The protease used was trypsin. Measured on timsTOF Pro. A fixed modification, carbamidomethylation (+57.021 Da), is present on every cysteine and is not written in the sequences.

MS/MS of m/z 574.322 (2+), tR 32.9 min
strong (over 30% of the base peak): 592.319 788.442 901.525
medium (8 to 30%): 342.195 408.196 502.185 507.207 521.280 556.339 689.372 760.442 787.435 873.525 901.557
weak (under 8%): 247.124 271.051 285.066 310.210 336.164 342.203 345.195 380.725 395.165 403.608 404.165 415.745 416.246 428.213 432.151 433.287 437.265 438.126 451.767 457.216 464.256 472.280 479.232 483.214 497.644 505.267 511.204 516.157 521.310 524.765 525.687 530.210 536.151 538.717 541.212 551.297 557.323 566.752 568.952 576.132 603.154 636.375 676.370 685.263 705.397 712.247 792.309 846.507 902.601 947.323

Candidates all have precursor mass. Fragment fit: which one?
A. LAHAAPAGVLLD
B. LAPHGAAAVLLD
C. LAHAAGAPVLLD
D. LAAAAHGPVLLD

LAHAAGAPVLLD, labeled C. In terms of matched b and y ions, the counts are 6 for A, 5 for B, 9 for C and 7 for D.

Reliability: 95%
Matched peaks: 247.12 y2 | 310.21 internal-PVL | 342.20 y3-H2O | 345.20 b8^2+ | 464.26 b5 | 521.28 b6 | 556.34 y5 | 592.32 b7 | 689.37 b8 | 760.44 a9 | 788.44 b9 | 873.53 a10 | 901.53 b10